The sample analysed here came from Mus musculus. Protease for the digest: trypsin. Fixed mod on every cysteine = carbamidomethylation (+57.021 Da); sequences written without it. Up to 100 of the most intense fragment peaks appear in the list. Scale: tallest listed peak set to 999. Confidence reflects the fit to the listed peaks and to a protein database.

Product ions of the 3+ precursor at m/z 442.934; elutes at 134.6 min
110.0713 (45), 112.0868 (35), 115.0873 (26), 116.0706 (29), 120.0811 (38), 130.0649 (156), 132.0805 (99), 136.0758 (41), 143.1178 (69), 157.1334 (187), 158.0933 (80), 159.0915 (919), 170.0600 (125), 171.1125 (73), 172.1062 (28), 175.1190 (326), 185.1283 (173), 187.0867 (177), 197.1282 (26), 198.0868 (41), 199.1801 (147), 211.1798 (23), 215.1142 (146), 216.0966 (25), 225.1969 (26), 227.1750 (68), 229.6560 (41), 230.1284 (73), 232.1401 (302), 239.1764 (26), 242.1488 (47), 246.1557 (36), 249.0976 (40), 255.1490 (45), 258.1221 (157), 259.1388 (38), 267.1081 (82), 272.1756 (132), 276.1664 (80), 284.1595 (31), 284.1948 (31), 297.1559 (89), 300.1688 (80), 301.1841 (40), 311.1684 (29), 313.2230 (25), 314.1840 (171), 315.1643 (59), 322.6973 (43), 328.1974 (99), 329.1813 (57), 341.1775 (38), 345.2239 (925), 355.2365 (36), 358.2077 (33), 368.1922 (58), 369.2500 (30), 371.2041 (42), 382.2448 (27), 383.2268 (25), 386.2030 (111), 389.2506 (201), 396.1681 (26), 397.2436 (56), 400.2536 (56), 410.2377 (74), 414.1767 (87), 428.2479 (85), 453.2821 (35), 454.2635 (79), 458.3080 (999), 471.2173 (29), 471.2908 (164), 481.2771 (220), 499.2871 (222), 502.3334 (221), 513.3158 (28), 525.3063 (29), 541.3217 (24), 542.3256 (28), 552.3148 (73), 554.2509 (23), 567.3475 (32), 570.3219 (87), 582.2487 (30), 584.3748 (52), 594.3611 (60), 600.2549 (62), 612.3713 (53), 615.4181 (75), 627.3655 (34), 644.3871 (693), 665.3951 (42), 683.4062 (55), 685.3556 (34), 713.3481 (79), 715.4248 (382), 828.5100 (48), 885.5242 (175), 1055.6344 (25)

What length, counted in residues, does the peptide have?
The peptide is 13 residues long.

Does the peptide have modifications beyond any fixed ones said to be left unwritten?
No, nothing to report.

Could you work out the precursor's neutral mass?
The neutral mass is 1325.780 Da, from (m/z − 1.00728) × 3.

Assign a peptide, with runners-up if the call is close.
IASGLGLAWIIGR, confident

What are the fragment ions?
| m/z | ion |
|---|---|
| 458.3080 | y4 |
| 345.2239 | y3 |
| 159.0915 | W immonium |
| 644.3871 | y5 |
| 715.4248 | y6 |
| 175.1190 | y1 |
| 232.1401 | y2 |
| 499.2871 | b6 |
| 481.2771 | b6-H2O |
| 157.1334 | a2 |
| 885.5242 | y8 |
| 185.1283 | b2 |
| 314.1840 | y5-NH3++ |
| 471.2908 | a6 |
| 258.1221 | AW internal |
| 199.1801 | II-CO internal |
| 215.1142 | y2-NH3 |
| 272.1756 | WI-CO internal |
| 328.1974 | y3-NH3 |
| 300.1688 | WI internal |
| 158.0933 | y1-NH3 |
| 171.1125 | GL internal |
| 230.1284 | AW-CO internal |
| 143.1178 | GL-CO internal |
| 227.1750 | II internal |
| 594.3611 | b7-H2O |
| 315.1643 | SGLG internal |
| 329.1813 | b4 |
| 683.4062 | b8 |
| 612.3713 | b7 |
| 584.3748 | a7 |
| 828.5100 | y7 |
| 242.1488 | GLA internal |
| 322.6973 | y5++ |
| 665.3951 | b8-H2O |
| 198.0868 | ASG-H2O internal |
| 229.6560 | y4++ |
| 301.1841 | a4 |
| 355.2365 | LGLA internal |
| 112.0868 | R-NH3 immonium |
| 627.3655 | y5-NH3 |
| 284.1948 | LGL internal |
| 311.1684 | b4-H2O |
| 1055.6344 | y10 |
| 216.0966 | ASG internal |

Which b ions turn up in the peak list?
b2, b4, b6, b7 and b8.

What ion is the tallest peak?
Identity of m/z 458.3080: y4 - the last 4 residues (IIGR), charge 1+.

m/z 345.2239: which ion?
The peak at m/z 345.2239 belongs to y3, i.e. the last 3 residues (IGR), charge 1+.

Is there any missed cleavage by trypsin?
None present.